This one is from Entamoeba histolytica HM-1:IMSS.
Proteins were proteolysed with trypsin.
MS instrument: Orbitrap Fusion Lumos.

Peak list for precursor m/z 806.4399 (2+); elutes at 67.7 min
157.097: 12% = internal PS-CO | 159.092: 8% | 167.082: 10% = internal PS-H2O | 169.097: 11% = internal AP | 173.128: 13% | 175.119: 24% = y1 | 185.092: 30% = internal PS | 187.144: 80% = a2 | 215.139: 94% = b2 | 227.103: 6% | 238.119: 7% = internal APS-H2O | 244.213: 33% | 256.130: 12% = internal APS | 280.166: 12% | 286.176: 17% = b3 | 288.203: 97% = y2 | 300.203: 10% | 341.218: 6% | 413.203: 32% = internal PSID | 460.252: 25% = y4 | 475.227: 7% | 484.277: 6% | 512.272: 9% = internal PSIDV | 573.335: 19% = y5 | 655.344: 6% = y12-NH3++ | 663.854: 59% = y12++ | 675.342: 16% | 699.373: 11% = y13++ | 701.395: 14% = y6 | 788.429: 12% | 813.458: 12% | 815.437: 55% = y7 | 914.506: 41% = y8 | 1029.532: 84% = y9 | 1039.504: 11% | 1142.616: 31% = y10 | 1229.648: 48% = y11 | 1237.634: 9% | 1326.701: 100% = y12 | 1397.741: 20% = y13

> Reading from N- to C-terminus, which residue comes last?
Arginine (R).

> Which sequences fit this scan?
{"TLAPSIDVNQIGDIR": 0.99}